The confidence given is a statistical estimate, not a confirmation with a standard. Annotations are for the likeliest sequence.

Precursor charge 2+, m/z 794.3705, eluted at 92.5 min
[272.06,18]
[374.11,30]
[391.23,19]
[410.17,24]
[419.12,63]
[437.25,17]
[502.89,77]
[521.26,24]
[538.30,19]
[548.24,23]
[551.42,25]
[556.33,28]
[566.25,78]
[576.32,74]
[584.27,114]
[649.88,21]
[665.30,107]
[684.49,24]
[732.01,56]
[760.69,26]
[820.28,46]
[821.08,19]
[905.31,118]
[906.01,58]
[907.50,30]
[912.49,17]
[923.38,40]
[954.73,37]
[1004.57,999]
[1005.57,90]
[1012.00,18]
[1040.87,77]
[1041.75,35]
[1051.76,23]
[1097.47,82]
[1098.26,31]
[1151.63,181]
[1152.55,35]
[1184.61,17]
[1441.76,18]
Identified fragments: y4 = 551.42, y5 = 665.30, y7 = 907.50, y8 = 1004.57, y8^2 = 502.89, y9 = 1151.63, y9^2 = 576.32, y10^2 = 649.88, b4 = 437.25, b5 = 584.27, b8 = 923.38, b10 = 1184.61, b12 = 1441.76, y11-18^2 = 684.49, b3-18 = 272.06, b4-18 = 419.12, b5-18 = 566.25, b8-18 = 905.31, a5 = 556.33, y8+i = 1005.57, y9+i = 1152.55
Hits:
1. DSSFFPEINFEQK: 99%
Modifications: none | Elemental formula: C73H102N16O24 | Matched intensity: 77% | Neutral mass: 1586.726 Da

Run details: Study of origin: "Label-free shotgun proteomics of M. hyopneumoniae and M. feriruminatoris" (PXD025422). The study covers Mesomycoplasma hyopneumoniae 232 and Mycoplasma feriruminatoris. Whole-proteome label-free shotgun comparison of a slow-growing mycoplasma (M. hyopneumoniae) and a fast-growing one (M. feriruminatoris) to study proteome features linked to growth rate. Cells of each species were grown in their own medium, lysed with urea or SDS buffer, with two biological replicates per condition and species. Recorded for this sample: strain: 232; material: cells; medium: Hayflick medium without glucose with 0.5% sodium pyruvate; time: 48 h growth. Protease used: trypsin. Instrument: LTQ Orbitrap Velos; fragmentation: CID. The fragment scans are low resolution (about ±0.5 m/z).